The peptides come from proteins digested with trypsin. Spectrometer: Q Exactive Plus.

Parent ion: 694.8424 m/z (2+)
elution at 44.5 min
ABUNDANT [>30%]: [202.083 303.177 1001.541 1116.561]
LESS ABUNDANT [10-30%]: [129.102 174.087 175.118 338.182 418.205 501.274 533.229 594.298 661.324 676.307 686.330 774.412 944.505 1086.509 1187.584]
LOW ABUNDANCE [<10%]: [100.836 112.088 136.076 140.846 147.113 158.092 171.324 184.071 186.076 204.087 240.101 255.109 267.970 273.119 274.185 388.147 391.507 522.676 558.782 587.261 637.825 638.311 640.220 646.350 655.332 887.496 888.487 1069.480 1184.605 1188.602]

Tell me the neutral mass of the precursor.
The expression (m/z − 1.00728) × 2 evaluates to 1387.670 Da.

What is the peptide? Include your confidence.
NSADGGILKDDQR
Confidence: very high

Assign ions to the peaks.
112.088 = immonium R-NH3 | 158.092 = y(1)-NH3 | 174.087 = a(2) | 175.118 = y(1) | 184.071 = b(2)-H2O | 202.083 = b(2) | 255.109 = b(3)-H2O | 273.119 = b(3) | 303.177 = y(2) | 388.147 = b(4) | 418.205 = y(3) | 501.274 = y(9)^2 | 533.229 = y(4) | 558.782 = y(10)^2 | 594.298 = y(11)^2 | 637.825 = y(12)^2 | 661.324 = y(5) | 686.330 = precursor-NH3^2 | 774.412 = y(6) | 887.496 = y(7) | 944.505 = y(8) | 1001.541 = y(9) | 1069.480 = b(11)-NH3 | 1086.509 = b(11) | 1116.561 = y(10) | 1187.584 = y(11)

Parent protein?
Glycine-rich domain-containing protein 1 (GRDP1, Q9ZQ47), residues 515 to 527; the same sequence is also encoded elsewhere (other genes: 1).

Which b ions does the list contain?
b2, b3, b4 and b11.

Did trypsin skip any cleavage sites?
Missed cleavages: 1; C-terminal to K9.